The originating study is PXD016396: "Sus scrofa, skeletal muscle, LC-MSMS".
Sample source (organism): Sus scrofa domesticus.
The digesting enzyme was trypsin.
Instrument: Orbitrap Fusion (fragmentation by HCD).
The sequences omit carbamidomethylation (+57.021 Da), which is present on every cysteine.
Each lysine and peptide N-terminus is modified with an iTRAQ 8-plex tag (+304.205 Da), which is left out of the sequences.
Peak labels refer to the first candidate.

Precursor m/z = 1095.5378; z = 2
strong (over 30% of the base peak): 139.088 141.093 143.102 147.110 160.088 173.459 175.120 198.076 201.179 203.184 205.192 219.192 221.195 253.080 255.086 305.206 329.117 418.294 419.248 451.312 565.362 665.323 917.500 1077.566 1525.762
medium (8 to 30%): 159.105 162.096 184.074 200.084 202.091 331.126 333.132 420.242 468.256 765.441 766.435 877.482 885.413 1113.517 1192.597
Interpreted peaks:
mz,ion
175.120,y1
665.323,b3
877.482,y7
885.413,b5
1077.566,y9
1113.517,b7
1192.597,y10
1525.762,y13
Best hit: NMDGYIDAEELAEIFR
Confidence: high, 90%
Formula: C89[13C]7H148N23[15N]O32S
Calculated monoisotopic mass: 2189.0617 Da
Error: -0.3 ppm
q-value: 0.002
Precursor neutral mass: 2189.061 Da
Order not fixed by the main ion series: N1-D3, G4-Y5, A8-E9, E10-F15